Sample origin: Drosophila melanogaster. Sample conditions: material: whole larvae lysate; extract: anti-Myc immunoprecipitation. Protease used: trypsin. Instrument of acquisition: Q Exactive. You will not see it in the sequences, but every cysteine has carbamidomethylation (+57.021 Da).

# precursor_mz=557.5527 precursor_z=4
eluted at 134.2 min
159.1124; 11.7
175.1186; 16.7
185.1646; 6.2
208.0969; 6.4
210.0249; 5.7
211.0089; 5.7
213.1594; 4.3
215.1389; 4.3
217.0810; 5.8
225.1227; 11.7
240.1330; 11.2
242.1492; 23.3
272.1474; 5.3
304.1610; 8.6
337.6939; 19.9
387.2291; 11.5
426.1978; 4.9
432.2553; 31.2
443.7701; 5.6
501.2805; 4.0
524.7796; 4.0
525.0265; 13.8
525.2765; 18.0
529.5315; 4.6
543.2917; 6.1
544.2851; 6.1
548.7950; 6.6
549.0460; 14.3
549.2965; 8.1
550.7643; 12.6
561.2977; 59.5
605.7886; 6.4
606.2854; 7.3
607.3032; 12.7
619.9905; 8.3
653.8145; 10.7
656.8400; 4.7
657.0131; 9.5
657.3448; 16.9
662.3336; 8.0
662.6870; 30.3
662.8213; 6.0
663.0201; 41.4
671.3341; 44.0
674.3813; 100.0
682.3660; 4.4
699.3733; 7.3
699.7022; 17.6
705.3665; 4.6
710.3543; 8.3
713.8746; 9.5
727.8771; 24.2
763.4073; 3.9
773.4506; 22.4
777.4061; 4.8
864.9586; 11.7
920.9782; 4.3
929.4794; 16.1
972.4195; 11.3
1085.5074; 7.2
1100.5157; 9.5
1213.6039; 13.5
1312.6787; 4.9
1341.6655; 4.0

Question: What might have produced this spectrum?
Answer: LQKEVDRLEDDLVLEKER, 0.99

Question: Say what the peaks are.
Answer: y5 = 674.3813, y4 = 561.2977, b11^2 = 671.3341, y16^3 isotope = 663.0201, y3 = 432.2553, y16^3 = 662.6870, b12^2 = 727.8771, b2 = 242.1492, y6 = 773.4506, y5^2 = 337.6939, y1 = 175.1186, y15^2 = 929.4794, b2-NH3 = 225.1227, y14^2 = 864.9586, y6^2 = 387.2291, y2 = 304.1610, y15^3 = 619.9905, b11-H2O^2 = 662.3336, LV-CO internal = 185.1646, y4-H2O = 543.2917, b11-NH3^2 = 662.8213, y7^2 = 443.7701, y4-H2O^2 = 272.1474, b13^2 = 777.4061, y17^3 = 705.3665, LV internal = 213.1594, b11 = 1341.6655, y8^2 = 501.2805

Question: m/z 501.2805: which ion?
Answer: The identity of the m/z 501.2805 peak is y8^2: the last 8 residues (DLVLEKER), charge 2+.

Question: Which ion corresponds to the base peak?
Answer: That's y5 at m/z 674.3813, in other words the last 5 residues (LEKER), charge 1+.

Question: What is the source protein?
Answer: Tropomyosin-1, isoforms 9A/A/B (Tm1, P06754), residues 303 to 320.